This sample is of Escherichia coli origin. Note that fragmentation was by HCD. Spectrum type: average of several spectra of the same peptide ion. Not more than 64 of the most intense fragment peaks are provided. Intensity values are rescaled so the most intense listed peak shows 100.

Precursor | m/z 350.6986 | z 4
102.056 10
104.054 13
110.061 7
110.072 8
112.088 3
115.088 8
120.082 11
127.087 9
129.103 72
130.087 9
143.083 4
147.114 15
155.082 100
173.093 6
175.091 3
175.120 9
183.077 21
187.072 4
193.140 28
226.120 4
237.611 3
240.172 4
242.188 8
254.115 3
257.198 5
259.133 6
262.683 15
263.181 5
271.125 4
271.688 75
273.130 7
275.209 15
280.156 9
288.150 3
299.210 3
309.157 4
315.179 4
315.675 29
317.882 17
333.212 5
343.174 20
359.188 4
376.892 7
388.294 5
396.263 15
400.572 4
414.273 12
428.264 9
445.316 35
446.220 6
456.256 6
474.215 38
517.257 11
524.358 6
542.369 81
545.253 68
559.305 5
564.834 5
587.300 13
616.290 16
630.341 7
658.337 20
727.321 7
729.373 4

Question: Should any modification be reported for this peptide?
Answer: No.

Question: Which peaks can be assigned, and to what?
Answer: 147.114 y1 +K | 275.209 y2 +K | 388.294 y3 +L | 445.316 y4 +G | 542.369 y5 +P | 271.688 y5^2+ | 333.212 y9^3+ | 564.834 y10^2+ +M | 376.892 y10^3+ | 400.572 y11^3+ +A | 616.290 b6 | 129.103 y1-H2O | 130.087 y1-NH3 | 257.198 y2-H2O | 183.077 b2-H2O | 254.115 b3-H2O | 727.321 b7-H2O | 102.056 a1 | 173.093 a2 | 299.210 internal GLK | 343.174 internal RGE | 359.188 internal AMR | 396.263 internal PGLK | 456.256 internal RGEI | 474.215 internal MRGE | 104.054 immonium M | 112.088 immonium R-NH3

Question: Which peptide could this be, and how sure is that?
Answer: EAAMRGEIPGLKK
Assignment confidence: 0.99

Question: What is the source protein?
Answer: Small ribosomal subunit protein uS14 (rpsN, P0AG59), residues 86 to 98.

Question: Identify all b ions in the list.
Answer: b6.

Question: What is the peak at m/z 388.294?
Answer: m/z 388.294 is identified as y3, representing the last 3 residues (LKK), charge 1+.

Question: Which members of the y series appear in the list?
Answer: y1, y2, y3, y4, y5, y9, y10 and y11.